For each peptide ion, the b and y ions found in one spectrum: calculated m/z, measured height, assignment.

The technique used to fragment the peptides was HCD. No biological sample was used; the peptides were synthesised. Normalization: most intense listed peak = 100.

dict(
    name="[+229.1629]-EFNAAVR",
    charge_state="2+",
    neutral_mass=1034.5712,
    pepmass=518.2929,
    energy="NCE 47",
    msms=[(175.12, 100, "y1"), (274.19, 7, "y2"), (345.22, 4, "y3"), (359.21, 36, "b1"), (416.26, 7, "y4"), (506.28, 28, "b2"), (530.30, 5, "y5"), (620.32, 71, "b3"), (677.37, 15, "y6"), (691.36, 44, "b4"), (762.40, 13, "b5")]
)

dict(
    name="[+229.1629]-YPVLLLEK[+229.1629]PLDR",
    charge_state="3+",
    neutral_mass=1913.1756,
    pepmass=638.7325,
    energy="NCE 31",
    msms=[(175.12, 70, "y1"), (393.23, 50, "b1"), (429.27, 40, "y5++"), (500.28, 20, "y4"), (589.35, 10, "b3"), (702.44, 20, "b4"), (707.96, 50, "b8++"), (761.48, 100, "y11++"), (815.52, 10, "b5"), (870.54, 90, "b11++"), (1057.65, 10, "b7")]
)

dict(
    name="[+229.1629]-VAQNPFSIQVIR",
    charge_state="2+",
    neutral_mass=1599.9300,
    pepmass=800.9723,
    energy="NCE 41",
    msms=[(175.12, 77, "y1"), (288.20, 13, "y2"), (329.24, 92, "b1"), (387.27, 11, "y3"), (400.28, 61, "b2"), (480.29, 4, "y8++"), (515.33, 12, "y4"), (528.33, 54, "b3"), (628.41, 8, "y5"), (642.38, 100, "b4"), (715.45, 12, "y6"), (739.43, 5, "b5"), (862.51, 5, "y7"), (886.50, 11, "b6"), (959.57, 41, "y8"), (973.53, 16, "b7"), (1073.61, 15, "y9"), (1086.61, 5, "b8"), (1201.67, 10, "y10"), (1214.67, 5, "b9"), (1272.71, 29, "y11"), (1313.74, 1, "b10")]
)

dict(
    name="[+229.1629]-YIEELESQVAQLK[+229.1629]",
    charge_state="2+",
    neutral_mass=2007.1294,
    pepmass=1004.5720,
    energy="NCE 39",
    msms=[(376.28, 100, "y1"), (393.23, 89, "b1"), (489.36, 54, "y2"), (506.32, 51, "b2"), (617.42, 42, "y3"), (635.36, 51, "b3"), (688.46, 42, "y4"), (764.40, 73, "b4"), (787.52, 33, "y5"), (877.49, 43, "b5"), (915.58, 11, "y6"), (1002.61, 24, "y7"), (1006.53, 41, "b6"), (1093.56, 28, "b7"), (1131.66, 16, "y8"), (1221.62, 26, "b8"), (1244.74, 11, "y9"), (1320.69, 24, "b9"), (1373.78, 8, "y10"), (1391.73, 11, "b10"), (1502.83, 10, "y11")]
)

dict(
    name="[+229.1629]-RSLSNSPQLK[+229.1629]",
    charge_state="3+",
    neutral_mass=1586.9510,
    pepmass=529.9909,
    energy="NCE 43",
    msms=[(193.64, 5, "b1++"), (237.16, 8, "b2++"), (337.21, 8, "b4++"), (357.74, 11, "y4++"), (376.28, 100, "y1"), (386.27, 10, "b1"), (394.23, 24, "b5++"), (437.75, 15, "b6++"), (473.30, 2, "b2"), (486.28, 9, "b7++"), (489.36, 81, "y2"), (550.31, 16, "b8++"), (586.39, 3, "b3"), (617.42, 29, "y3"), (673.42, 6, "b4"), (714.47, 29, "y4"), (787.46, 13, "b5"), (801.50, 3, "y5"), (874.49, 6, "b6")]
)

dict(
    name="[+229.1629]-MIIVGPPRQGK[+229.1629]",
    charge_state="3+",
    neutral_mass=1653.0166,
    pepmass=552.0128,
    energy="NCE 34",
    msms=[(361.21, 62, "b1"), (376.28, 9, "y1"), (407.76, 6, "y5++"), (433.30, 36, "y2"), (456.28, 20, "y6++"), (474.29, 61, "b2"), (484.80, 39, "y7++"), (534.33, 49, "y8++"), (547.34, 53, "b8++"), (561.36, 56, "y3"), (587.38, 82, "b3"), (590.87, 83, "y9++"), (611.37, 5, "b9++"), (647.41, 100, "y10++"), (686.45, 47, "b4"), (743.47, 96, "b5"), (911.56, 4, "y6"), (968.58, 13, "y7"), (1067.65, 7, "y8")]
)

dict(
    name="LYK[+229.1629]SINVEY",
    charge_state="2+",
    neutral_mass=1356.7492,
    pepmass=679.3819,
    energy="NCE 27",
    msms=[(182.08, 20, "y1"), (277.15, 7, "b2"), (311.12, 17, "y2"), (361.23, 4, "b4++"), (417.77, 5, "b5++"), (474.79, 24, "b6++"), (524.24, 7, "y4"), (524.32, 35, "b7++"), (588.84, 38, "b8++"), (634.41, 68, "b3"), (721.44, 82, "b4"), (834.53, 87, "b5"), (948.57, 100, "b6"), (1047.64, 58, "b7"), (1081.61, 22, "y7"), (1176.68, 10, "b8")]
)

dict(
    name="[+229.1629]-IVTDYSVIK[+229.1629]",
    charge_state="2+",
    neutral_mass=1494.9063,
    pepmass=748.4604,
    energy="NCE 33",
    msms=[(343.25, 100, "b1"), (376.28, 81, "y1"), (442.32, 56, "b2"), (489.36, 43, "y2"), (543.37, 17, "b3"), (588.43, 16, "y3"), (658.40, 76, "b4"), (675.46, 26, "y4"), (821.46, 15, "b5"), (838.52, 46, "y5"), (908.49, 16, "b6"), (953.55, 12, "y6"), (1007.56, 16, "b7"), (1054.60, 25, "y7"), (1120.65, 15, "b8"), (1153.67, 29, "y8")]
)

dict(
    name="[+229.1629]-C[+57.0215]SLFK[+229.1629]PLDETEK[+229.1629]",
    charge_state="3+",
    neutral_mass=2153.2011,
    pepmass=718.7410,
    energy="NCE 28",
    msms=[(376.28, 61, "y1"), (390.20, 23, "b1"), (477.23, 15, "b2"), (505.32, 19, "y2"), (547.83, 89, "b5++"), (590.32, 26, "b3"), (596.35, 10, "b6++"), (606.37, 22, "y3"), (652.89, 13, "b7++"), (710.41, 100, "b8++"), (735.41, 55, "y4"), (737.39, 24, "b4"), (774.93, 16, "b9++"), (782.95, 11, "y9++"), (839.49, 8, "y10++"), (850.44, 23, "y5"), (883.01, 19, "y11++"), (889.97, 16, "b11++"), (963.52, 31, "y6"), (1060.57, 97, "y7"), (1094.64, 8, "b5"), (1419.81, 6, "b8")]
)

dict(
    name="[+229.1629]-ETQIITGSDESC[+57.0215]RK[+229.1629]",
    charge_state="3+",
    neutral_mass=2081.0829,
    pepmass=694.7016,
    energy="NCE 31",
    msms=[(359.21, 20, "b1"), (376.28, 13, "y1"), (390.22, 39, "y4++"), (454.74, 100, "y5++"), (460.26, 10, "b2"), (584.28, 6, "y8++"), (588.32, 29, "b3"), (634.81, 14, "y9++"), (691.35, 19, "y10++"), (701.40, 31, "b4"), (747.89, 10, "y11++"), (811.92, 5, "y12++"), (814.49, 22, "b5"), (853.91, 5, "b13++"), (862.45, 38, "y13++"), (908.48, 3, "y5"), (915.53, 10, "b6"), (1174.62, 35, "b9"), (1268.61, 5, "y9"), (1303.66, 5, "b10")]
)

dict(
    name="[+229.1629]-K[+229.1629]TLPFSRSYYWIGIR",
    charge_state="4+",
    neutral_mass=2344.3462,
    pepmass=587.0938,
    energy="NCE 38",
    msms=[(175.12, 100, "y1"), (288.20, 10, "y2"), (294.22, 24, "b1++"), (344.74, 37, "b2++"), (345.22, 26, "y3"), (401.28, 76, "b3++"), (430.28, 15, "b7+++"), (458.31, 30, "y4"), (523.34, 18, "b5++"), (566.86, 12, "b6++"), (568.00, 30, "b10+++"), (630.02, 34, "b11+++"), (644.39, 39, "y5"), (667.72, 7, "b12+++"), (686.72, 45, "b13+++"), (724.42, 18, "b14+++"), (769.96, 8, "b9++"), (772.90, 67, "y12++"), (807.45, 27, "y6"), (829.45, 15, "y13++"), (851.49, 20, "b10++"), (879.97, 14, "y14++"), (944.53, 12, "b11++"), (970.51, 12, "y7"), (1029.58, 11, "b13++"), (1057.55, 17, "y8")]
)

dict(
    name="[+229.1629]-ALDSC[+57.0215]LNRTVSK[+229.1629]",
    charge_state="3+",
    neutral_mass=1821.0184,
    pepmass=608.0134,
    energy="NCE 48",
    msms=[(301.21, 95, "b1"), (376.28, 42, "y1"), (410.27, 3, "y5++"), (414.29, 39, "b2"), (463.31, 68, "y2"), (467.29, 2, "y6++"), (523.83, 2, "y7++"), (529.32, 100, "b3"), (562.38, 23, "y3"), (580.31, 3, "b8++"), (616.35, 31, "b4"), (647.36, 11, "y9++"), (663.42, 18, "y4"), (704.87, 1, "y10++"), (761.42, 2, "y11++"), (776.38, 26, "b5"), (889.47, 6, "b6"), (1003.51, 6, "b7")]
)